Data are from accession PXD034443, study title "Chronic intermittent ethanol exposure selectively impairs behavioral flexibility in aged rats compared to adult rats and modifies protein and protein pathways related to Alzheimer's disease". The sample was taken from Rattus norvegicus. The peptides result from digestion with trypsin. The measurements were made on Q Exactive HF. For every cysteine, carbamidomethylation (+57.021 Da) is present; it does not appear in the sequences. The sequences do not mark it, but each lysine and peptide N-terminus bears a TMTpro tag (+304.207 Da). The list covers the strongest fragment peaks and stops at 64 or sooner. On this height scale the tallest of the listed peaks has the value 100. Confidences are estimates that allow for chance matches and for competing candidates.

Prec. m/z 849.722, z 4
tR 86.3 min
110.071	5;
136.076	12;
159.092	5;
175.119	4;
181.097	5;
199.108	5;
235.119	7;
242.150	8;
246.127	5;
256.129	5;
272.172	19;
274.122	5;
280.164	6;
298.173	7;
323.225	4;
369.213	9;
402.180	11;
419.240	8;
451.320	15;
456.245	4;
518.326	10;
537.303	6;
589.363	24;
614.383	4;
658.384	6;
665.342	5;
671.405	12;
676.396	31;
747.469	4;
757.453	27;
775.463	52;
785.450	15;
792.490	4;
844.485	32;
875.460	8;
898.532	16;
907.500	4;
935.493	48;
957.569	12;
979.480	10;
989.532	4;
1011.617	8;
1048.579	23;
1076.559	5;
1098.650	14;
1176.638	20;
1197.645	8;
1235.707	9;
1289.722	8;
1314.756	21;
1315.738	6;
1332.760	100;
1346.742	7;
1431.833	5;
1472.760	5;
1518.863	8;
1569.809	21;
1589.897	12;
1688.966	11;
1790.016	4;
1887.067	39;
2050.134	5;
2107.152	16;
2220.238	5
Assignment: NVASVCLQIGYPTVASVPHSIINGYK, probability 99%
Mods: only the fixed ones; Theoretical neutral mass: 3394.8568 Da; Explained intensity: 79%; From protein: Large ribosomal subunit protein uL10 (Rplp0, P19945); Protein positions: 221-246; Precursor neutral mass: 3394.859 Da; Order not fixed by the main ion series: N1-V2
Ion assignments:
ion	m/z
H immonium	110.07
Y immonium	136.08
int PT-H2O	181.10
int PT	199.11
int PH	235.12
int LQ	242.15
int CL-CO	246.13
int CL	274.12
int PTVA	369.21
int CLQ	402.18
y1+	451.32
int PTVAS	456.25
b2+	518.33
b3+	589.36
y2+	614.38
b4-H2O+	658.38
y3+	671.41
b4+	676.40
a5+	747.47
b5-H2O+	757.45
b5+	775.46
y4+	785.45
y5+	898.53
y22+++	907.50
b6+	935.49
y6+	1011.62
b7+	1048.58
y7+	1098.65
b8+	1176.64
y8+	1235.71
b9+	1289.72
y9-H2O+	1314.76
y9-NH3+	1315.74
y9+	1332.76
b10+	1346.74
y10+	1431.83
y11+	1518.86
y12+	1589.90
y13+	1688.97
y14+	1790.02
y15+	1887.07
y16+	2050.13
y17+	2107.15
y18+	2220.24